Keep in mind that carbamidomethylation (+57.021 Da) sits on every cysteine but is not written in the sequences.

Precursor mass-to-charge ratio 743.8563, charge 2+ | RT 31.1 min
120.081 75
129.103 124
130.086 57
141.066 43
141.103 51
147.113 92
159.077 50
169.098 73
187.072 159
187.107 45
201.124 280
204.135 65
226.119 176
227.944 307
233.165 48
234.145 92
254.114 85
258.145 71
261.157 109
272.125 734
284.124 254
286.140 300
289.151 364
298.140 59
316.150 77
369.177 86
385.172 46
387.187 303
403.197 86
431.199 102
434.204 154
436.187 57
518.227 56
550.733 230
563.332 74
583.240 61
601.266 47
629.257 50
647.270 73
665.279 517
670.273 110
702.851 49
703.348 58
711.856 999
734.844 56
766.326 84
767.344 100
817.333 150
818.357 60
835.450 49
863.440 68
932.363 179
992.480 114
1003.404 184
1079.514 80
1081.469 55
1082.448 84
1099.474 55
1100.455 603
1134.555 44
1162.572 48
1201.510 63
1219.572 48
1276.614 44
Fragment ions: y1 (147.113); y2 (204.135); b2 (261.157); b6 (863.440); b7 (992.480); b8 (1079.514); y1-H2O (129.103); y1-NH3 (130.086); y2-NH3 (187.107); b10-CH4SO (1219.572); a2 (233.165); a6 (835.450); prec-CH4SO++ (711.856); prec-H2O++ (734.844); imm(F) (120.081)
Potential peptides:
  FLREW(+31.99)VESM(+15.99)GGK	35%
  something else	65%
Measured neutral mass: 1485.698 Da

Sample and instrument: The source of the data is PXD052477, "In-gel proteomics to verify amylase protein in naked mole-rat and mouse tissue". Organisms in this study: Mus musculus and Heterocephalus glaber. The study asks how naked mole-rat hearts handle glycogen under anoxia and whether amylase protein is present in naked mole-rat and mouse organs. Heart, liver and brain homogenates from both species were separated by SDS-PAGE, and bands in the expected amylase size ranges were excised and analysed by proteomics to verify amylase. Peptides were generated by digestion with trypsin. How were the spectra acquired? On Orbitrap Exploris 480, using HCD.